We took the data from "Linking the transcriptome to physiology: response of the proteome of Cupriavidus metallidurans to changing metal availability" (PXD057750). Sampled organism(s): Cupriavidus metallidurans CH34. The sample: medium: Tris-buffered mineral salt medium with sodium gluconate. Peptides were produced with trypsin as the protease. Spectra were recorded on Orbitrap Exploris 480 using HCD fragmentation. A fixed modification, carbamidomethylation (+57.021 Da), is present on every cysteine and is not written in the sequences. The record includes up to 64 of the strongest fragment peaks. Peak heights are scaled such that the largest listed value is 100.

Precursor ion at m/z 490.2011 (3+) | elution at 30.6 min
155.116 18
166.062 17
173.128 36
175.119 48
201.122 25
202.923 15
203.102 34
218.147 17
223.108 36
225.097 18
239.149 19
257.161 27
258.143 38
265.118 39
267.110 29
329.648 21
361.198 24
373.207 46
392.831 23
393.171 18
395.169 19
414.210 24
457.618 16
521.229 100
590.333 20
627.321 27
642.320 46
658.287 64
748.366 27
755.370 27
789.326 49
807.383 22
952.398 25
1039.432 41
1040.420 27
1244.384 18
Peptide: YEHSYMHCWR
Probability: 99%
Lower-ranked matches: -
Modified residues: only the fixed ones
Calculated monoisotopic mass: 1467.5812 Da
Mass error: +0.2 ppm
Matched intensity: 41%
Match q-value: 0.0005
Organism: Cupriavidus metallidurans
Assigned peaks:
521.229 → y3
658.287 → y4
789.326 → y5
175.119 → y1
1039.432 → y7
265.118 → a2
952.398 → y6
361.198 → y2
392.831 → y8^3
329.648 → y4^2
395.169 → y5^2